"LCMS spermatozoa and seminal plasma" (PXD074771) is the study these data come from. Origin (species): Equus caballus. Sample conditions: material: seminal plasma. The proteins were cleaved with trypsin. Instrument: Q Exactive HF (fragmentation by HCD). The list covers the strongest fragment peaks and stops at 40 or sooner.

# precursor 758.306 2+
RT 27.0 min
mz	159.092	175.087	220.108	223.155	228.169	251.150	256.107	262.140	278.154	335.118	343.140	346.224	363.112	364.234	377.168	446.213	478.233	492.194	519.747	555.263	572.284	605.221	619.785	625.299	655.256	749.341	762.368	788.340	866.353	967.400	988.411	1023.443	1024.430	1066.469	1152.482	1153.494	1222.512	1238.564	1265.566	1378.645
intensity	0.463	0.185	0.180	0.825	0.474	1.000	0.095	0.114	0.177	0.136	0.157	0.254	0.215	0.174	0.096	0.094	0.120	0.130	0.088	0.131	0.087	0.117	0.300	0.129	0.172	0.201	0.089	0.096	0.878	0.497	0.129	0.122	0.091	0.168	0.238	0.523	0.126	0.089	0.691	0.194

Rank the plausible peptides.
W[Oxidation]C[Carbamidomethyl]SVTPNYDDDK
Reliability: 0.90

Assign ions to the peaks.
262.140 y2, 377.168 y3, 492.194 y4, 655.256 y5, 866.353 y7, 967.400 y8, 1066.469 y9, 1153.494 y10, 363.112 b2, 175.087 a1, 335.118 a2, 605.221 internal-PNYDD, 159.092 imm. W

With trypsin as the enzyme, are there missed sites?
None present.

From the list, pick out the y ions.
y2, y3, y4, y5, y7, y8, y9 and y10.